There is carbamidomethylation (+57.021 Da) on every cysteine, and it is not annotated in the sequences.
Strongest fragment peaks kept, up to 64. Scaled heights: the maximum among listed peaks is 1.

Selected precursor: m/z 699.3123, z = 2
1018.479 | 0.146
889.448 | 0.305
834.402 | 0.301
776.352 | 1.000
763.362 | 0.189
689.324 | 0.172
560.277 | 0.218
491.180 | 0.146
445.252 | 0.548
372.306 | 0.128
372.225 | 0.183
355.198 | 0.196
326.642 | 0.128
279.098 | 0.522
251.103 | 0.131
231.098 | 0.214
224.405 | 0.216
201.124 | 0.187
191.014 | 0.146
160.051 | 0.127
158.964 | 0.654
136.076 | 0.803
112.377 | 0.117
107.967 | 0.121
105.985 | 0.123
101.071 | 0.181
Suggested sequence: YDTELSEDGVGGR
How sure: 99%
Alternative assignments: -
Molecular formula: C57H88N16O25
Precursor mass error: -0.4 ppm
Matched intensity: 61%
Backbone bonds with an ion: 7 of 12
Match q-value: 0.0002
Peak identities:
mz,ion
776.352,y8
136.076,Imm-Y
445.252,y5
279.098,b2
889.448,y9
560.277,y6
231.098,int. TE
201.124,int. LS
689.324,y7
491.180,b4-H2O
1018.479,y10
251.103,a2

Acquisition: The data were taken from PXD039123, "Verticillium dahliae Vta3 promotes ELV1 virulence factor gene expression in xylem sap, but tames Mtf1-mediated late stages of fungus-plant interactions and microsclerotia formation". Sample origin: Verticillium dahliae JR2. enzyme=trypsin. The spectra were recorded on Q Exactive HF. Where isotope peaks gave a fragment's charge, it was converted to its singly charged m/z.